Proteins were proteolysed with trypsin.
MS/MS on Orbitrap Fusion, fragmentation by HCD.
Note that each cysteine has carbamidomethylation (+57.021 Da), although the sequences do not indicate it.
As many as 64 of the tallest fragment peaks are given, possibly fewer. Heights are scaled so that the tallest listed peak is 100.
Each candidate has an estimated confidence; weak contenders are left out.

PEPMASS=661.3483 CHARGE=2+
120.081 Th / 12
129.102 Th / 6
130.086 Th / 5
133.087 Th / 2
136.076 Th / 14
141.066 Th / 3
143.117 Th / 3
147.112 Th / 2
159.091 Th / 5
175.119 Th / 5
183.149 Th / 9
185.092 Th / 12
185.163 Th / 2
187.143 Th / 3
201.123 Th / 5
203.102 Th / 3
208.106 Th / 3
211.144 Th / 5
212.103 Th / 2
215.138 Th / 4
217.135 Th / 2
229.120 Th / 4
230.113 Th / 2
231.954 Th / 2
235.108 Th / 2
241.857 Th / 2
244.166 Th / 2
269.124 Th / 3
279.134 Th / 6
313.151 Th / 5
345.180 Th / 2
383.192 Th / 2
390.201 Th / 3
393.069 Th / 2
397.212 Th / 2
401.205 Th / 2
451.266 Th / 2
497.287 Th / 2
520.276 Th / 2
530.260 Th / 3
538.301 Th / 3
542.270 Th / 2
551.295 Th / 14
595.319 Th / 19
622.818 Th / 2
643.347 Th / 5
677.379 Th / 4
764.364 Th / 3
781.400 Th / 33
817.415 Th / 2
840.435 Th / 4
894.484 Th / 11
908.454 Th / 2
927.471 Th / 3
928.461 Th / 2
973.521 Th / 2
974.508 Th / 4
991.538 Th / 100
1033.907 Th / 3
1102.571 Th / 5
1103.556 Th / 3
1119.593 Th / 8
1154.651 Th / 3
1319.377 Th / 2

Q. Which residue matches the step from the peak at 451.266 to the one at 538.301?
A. The difference is 87.035, which corresponds to serine (S), residue mass 87.032.

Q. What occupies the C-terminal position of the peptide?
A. R = arginine.

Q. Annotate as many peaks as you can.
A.
- 175.119: y1 +R
- 451.266: y3 +LY
- 538.301: y4 +S
- 595.319: y5 +G
- 781.400: y6 +W
- 894.484: y7 +I
- 991.538: y8 +P
- 1119.593: y9 +Q
- 203.102: b2 +TT
- 973.521: y8-H2O
- 974.508: y8-NH3
- 1102.571: y9-NH3
- 551.295: y9-H2O^2+
- 185.092: b2-H2O
- 313.151: b3-H2O
- 183.149: int(PI-CO)
- 201.123: int(SL)
- 211.144: int(PI)
- 212.103: int(TQ-H2O)
- 230.113: int(TQ)
- 136.076: imm Y
- 159.091: imm W

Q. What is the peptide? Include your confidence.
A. TTQPIWGSLYR (0.99)